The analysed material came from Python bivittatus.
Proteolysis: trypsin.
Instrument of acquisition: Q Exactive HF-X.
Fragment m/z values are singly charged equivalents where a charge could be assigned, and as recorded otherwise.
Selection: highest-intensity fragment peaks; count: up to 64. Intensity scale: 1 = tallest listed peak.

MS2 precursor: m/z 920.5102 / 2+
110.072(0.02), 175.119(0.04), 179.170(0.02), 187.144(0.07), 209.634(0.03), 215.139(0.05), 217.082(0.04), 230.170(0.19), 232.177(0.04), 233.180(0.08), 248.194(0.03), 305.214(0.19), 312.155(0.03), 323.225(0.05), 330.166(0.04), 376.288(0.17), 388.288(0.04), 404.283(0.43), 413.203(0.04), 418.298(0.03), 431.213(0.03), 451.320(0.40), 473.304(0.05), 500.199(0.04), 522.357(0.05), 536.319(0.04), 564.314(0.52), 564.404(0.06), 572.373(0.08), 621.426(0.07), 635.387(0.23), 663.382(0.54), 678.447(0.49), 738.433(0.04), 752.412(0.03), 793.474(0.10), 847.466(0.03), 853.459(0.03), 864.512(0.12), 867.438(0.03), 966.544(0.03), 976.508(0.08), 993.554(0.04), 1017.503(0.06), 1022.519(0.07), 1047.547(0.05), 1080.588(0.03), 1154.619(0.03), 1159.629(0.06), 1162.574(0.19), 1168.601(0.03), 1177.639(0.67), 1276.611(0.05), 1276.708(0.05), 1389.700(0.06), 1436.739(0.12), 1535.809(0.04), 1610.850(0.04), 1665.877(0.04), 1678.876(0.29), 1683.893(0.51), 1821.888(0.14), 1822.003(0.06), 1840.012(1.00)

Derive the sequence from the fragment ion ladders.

Given a precursor m/z of 920.5102 and a charge of 2+, the neutral mass equals 1839.006 Da.

Reading the y ions from the C-terminus, with water plus a proton (19.018) as the start:
y1 451.320: +432.302 = K(+304.21)
y2 564.404: +113.084 = L/I
y3 621.426: +57.022 = G
y4 678.447: +57.021 = G
y5 793.474: +115.027 = D
y6 864.512: +71.038 = A
y7 993.554: +129.042 = E
y8 1080.588: +87.034 = S
y9 1177.639: +97.051 = P
y10 1276.708: +99.069 = V
y11 1436.739: +160.031 = C(+57.02)
Between the last y ion and the whole peptide (MH+): 403.27 = V with the terminal +304.21

With a proton (1.007) as the starting point, the b ladder from the N-terminus reads:
b1 404.283: +403.276 = V with the terminal +304.21
b2 564.314: +160.031 = C(+57.02)
b3 663.382: +99.068 = V
b5 847.466: +184.084 = a gap, perhaps P + S
b6 976.508: +129.042 = E
b7 1047.547: +71.039 = A
b8 1162.574: +115.027 = D
b 1276.611: +114.037 = possibly N, or G + G
b 1389.700: +113.089 = L/I
Step from the final b ion to the whole peptide (MH+ - H2O): 432.30 = K(+304.21)

The matched sequence, (+304.21)-VC(+57.02)VPSEADGGLK(+304.21), has a theoretical mass of 1839.006 Da. Note that the steps do not separate L from I.

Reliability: 0.99
Assignments:
217.082  int SE
305.214  tag ion
376.288  a1
404.283  b1
413.203  int VPSE
451.320  y1
500.199  int PSEAD
536.319  a2
564.314  b2
564.404  y2
621.426  y3
635.387  a3
663.382  b3
678.447  y4
793.474  y5
847.466  b5
864.512  y6
976.508  b6
993.554  y7
1047.547  b7
1080.588  y8
1159.629  y9-H2O
1162.574  b8
1177.639  y9
1276.611  b10
1276.708  y10
1389.700  b11
1436.739  y11
1840.012  precursor